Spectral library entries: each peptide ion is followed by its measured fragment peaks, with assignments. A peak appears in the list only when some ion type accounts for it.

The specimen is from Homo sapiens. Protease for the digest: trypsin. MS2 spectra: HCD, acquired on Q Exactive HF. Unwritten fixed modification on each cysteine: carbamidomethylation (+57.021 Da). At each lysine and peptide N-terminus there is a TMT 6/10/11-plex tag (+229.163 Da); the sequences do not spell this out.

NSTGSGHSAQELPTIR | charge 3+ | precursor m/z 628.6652
110.072 100 immonium H
112.087 5 immonium R-NH3
158.092 5 y1-NH3
167.093 10 internal-GH-CO
171.113 3 internal-PT-CO
175.119 31 y1
181.097 4 internal-PT-H2O
195.088 3 internal-GH
199.108 6 internal-PT
215.139 3 internal-TI
225.098 4 internal-HS
230.170 37 whole tag
258.109 3 internal-QE
288.202 3 y2
344.213 8 b1
431.245 4 b2
435.717 9 b7^2+
469.276 8 y4-NH3
470.227 14 b8-H2O^2+
479.233 10 b8^2+
486.303 16 y4
504.299 3 a3
505.747 4 b9-H2O^2+
514.754 3 b9^2+
532.294 3 b3
578.781 4 b10^2+
589.315 11 b4
599.387 14 y5
648.352 8 a5
676.346 23 b5
705.373 7 a6
715.359 10 b6-H2O
728.430 6 y6
733.368 45 b6
839.460 4 y7-NH3
856.488 8 y7
927.526 11 y8
1014.558 16 y9
Probability correct: 99%